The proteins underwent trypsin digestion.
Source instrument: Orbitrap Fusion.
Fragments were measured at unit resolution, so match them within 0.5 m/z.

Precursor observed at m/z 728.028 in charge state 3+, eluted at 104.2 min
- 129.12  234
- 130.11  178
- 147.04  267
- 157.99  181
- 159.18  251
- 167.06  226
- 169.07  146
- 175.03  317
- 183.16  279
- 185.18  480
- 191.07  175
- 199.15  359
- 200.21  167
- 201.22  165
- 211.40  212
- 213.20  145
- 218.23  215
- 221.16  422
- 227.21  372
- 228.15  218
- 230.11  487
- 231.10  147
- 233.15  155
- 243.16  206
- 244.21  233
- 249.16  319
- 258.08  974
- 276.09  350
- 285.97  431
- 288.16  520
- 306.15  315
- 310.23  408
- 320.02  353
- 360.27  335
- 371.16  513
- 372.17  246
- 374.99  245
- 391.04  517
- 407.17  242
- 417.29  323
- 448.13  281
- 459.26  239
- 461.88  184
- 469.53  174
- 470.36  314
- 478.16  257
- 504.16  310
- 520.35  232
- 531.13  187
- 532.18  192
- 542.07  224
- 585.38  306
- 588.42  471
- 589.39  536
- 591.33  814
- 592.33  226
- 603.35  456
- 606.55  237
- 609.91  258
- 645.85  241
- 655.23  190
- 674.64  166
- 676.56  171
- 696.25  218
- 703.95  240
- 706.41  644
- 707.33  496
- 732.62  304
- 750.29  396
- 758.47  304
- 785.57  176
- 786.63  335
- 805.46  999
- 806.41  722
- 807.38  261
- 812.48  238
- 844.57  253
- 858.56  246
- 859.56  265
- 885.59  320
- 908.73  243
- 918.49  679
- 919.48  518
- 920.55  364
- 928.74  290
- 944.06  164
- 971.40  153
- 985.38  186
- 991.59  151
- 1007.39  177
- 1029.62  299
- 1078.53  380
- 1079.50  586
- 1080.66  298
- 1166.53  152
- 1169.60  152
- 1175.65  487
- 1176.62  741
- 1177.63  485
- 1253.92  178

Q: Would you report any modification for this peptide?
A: The answer is yes: oxidation on M3 and carbamidomethylation on C11.

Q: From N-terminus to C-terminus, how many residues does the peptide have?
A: The peptide has 19 residues.

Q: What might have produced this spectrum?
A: VIM[Oxidation]QDFTGVPC[Carbamidomethyl]IVDLATMR (confident)

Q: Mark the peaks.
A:
175.03	y1
185.18	a2
213.20	b2
288.16	y2-H2O
306.15	y2
360.27	b3
407.17	y3
478.16	y4
504.16	b9 2+
588.42	y10 2+
591.33	y5
592.33	y5 iso1
603.35	b5
706.41	y6
750.29	b6
805.46	y7
918.49	y8
985.38	y17 2+
1078.53	y9
1175.65	y10

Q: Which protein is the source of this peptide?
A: Aconitate hydratase A (acnA, A0QX20), residues 89 to 107.